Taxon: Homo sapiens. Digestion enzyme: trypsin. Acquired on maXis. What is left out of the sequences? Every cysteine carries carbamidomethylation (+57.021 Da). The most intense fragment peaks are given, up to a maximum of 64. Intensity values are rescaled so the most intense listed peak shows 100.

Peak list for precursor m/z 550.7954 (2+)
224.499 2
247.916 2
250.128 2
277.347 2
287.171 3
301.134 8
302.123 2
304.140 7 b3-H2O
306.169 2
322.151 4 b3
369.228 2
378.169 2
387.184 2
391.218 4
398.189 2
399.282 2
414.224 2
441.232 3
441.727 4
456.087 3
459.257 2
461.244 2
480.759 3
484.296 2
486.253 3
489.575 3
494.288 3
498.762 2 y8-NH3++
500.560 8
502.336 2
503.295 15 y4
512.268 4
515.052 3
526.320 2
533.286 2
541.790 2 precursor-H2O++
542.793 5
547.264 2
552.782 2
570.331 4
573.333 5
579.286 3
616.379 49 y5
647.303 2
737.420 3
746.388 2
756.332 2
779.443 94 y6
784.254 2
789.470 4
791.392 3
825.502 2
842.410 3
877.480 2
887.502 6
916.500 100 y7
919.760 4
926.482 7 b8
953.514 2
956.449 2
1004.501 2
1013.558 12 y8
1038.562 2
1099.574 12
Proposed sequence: SPHYILNTR (very strong)
Modified residues: none
Formula: C49H77N15O14
Theoretical neutral mass: 1099.5774 Da
Precursor mass error: -1.1 ppm
Intensity explained: 65%
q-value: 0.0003
Protein match: Complement component C8 beta chain (C8B, P07358)
Position in protein: 201-209
Taxon: Homo sapiens